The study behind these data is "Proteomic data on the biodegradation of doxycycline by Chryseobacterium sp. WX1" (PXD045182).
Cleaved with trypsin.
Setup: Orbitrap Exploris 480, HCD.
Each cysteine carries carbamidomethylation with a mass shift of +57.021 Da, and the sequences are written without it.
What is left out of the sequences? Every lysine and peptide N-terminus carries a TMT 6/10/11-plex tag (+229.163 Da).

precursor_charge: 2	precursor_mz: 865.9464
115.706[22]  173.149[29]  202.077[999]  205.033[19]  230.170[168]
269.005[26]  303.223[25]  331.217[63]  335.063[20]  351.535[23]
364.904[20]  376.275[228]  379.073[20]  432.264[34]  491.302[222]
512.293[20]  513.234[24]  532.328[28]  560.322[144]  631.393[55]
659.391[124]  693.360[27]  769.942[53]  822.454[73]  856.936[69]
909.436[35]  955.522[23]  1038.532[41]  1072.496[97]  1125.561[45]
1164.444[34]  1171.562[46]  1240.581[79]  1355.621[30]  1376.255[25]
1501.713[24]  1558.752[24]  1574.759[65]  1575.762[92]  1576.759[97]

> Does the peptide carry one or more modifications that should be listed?
Yes, the following: deamidation on N9.

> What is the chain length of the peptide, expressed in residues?
11 amino acid residues.

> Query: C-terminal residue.
K, lysine.

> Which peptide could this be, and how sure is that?
TTQVYSESN[Deamidated]DK
Est. probability: 99%

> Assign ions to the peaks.
y_1 at 376.28; y_2 at 491.30; y_4 at 693.36; y_6 at 909.44; y_7 at 1072.50; y_8 at 1171.56; b_1 at 331.22; b_2 at 432.26; b_3 at 560.32; b_4 at 659.39; b_5 at 822.45; b_7 at 1038.53; b_8 at 1125.56; b_9 at 1240.58; b_10 at 1355.62; a_1 at 303.22; a_3 at 532.33; a_4 at 631.39; prec-18^2+ at 856.94; cleaved tag at 230.17

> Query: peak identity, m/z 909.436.
The signal at m/z 909.436 is annotated y_6: the last 6 residues (SESNDK), charge 1+.

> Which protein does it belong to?
DNA ligase (ATP) (AOB46_18975, A0A0N0ZW97, Chryseobacterium indologenes), residues 405 to 415 (shared; other genes: 1).

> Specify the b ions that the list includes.
b1, b2, b3, b4, b5, b7, b8, b9 and b10.